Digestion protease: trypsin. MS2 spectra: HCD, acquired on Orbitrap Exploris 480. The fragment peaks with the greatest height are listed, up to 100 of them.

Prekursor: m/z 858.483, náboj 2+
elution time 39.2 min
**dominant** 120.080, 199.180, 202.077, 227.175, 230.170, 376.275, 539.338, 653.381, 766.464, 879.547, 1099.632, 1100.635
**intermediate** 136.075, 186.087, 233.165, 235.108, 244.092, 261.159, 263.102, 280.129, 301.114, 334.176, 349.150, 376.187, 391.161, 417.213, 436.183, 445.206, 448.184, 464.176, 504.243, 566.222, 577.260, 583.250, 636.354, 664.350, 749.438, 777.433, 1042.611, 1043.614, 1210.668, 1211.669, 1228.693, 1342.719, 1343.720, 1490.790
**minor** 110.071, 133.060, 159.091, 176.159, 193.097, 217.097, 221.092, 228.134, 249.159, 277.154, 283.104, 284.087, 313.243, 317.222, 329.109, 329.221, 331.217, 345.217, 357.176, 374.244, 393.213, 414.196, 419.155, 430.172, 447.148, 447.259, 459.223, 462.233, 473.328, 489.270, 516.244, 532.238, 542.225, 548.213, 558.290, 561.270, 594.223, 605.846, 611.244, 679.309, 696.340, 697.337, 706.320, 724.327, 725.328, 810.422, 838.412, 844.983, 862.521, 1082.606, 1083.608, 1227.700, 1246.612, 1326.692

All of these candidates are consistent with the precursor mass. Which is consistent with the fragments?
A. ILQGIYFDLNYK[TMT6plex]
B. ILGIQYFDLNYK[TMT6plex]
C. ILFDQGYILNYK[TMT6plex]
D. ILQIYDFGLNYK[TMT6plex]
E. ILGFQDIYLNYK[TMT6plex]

The answer is C.

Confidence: 99%
Fragment annotation: 766.464 y4 | 653.381 y3 | 199.180 a2 | 376.275 y1 | 227.175 b2 | 230.170 intact tag | 539.338 y2 | 120.080 F immonium | 879.547 y5 | 1099.632 y7 | 301.114 int. DQG | 1043.614 y6 13C | 263.102 int. FD | 1042.611 y6 | 244.092 int. DQ | 391.161 int. FDQ | 136.075 Y immonium | 376.187 int. LFD | 349.150 int. QGY | 334.176 int. GYI | 233.165 int. LF-28 | 464.176 int. DQGY | 261.159 int. LF | 186.087 int. QG | 235.108 int. FD-28 | 636.354 y3-17 | 749.438 y4-17 | 1342.719 y9 | 448.184 int. FDQG | 504.243 int. LFDQ | 1210.668 y8-17 | 489.270 b4 | 862.521 y5-17 | 221.092 int. GY | 1083.608 y7-17 13C | 1227.700 y8 | 249.159 int. YI-28 | 447.259 int. GYIL | 1082.606 y7-17 | 462.233 int. QGYI | 374.244 b3 | 193.097 int. GY-28 | 228.134 int. LN | 277.154 int. YI